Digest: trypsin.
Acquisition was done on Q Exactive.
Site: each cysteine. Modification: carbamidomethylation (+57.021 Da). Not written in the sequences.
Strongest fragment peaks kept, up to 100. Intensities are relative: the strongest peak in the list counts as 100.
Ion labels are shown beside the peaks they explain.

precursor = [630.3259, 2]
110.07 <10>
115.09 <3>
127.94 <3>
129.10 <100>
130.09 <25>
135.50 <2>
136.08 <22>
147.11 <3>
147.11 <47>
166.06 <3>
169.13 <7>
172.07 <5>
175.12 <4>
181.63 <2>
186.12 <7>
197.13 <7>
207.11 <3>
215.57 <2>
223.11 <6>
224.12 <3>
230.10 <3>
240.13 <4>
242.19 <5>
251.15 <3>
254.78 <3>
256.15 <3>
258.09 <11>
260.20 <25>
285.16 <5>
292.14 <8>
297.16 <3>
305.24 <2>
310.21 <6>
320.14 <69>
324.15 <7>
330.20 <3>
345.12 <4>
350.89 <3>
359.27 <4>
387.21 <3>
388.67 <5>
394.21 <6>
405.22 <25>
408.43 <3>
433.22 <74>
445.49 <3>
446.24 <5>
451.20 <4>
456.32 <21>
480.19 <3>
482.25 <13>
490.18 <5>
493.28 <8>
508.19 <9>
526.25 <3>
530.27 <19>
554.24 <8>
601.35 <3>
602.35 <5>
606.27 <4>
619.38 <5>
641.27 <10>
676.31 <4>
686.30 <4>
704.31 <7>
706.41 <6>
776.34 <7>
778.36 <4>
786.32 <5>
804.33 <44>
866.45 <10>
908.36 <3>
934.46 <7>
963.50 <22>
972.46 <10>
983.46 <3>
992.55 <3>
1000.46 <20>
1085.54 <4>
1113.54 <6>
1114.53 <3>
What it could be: no confident match
Precursor neutral mass: 1258.637 Da